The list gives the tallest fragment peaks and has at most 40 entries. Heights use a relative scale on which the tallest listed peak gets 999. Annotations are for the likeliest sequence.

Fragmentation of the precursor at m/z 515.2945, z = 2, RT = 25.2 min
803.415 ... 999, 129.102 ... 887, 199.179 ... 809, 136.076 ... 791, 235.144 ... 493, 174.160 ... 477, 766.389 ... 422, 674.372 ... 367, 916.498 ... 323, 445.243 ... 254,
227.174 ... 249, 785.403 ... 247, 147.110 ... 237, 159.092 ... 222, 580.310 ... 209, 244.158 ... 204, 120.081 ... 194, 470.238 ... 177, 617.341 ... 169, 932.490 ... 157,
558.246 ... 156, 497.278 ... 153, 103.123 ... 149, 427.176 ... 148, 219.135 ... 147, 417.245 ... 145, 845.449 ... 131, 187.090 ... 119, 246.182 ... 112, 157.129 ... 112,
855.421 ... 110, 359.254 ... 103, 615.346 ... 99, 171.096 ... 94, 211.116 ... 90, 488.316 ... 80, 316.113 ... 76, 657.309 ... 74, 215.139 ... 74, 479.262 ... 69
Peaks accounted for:
y(2) 246.182
y(4) 488.316
y(5) 617.341
y(6) 674.372
y(7) 803.415
y(8) 916.498
b(2) 227.174
y(1)-18 129.102
y(7)-18 785.403
b(7)-18 766.389
a(2) 199.179
EGE internal 316.113
Leading candidate: LLEGEELVK (0.99)
Mods: none; Calculated monoisotopic mass: 1028.5754 Da; Error: -0.9 ppm; Bond coverage: 6 of 8; Observed mass: 1028.574 Da

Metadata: Protease for the digest: trypsin.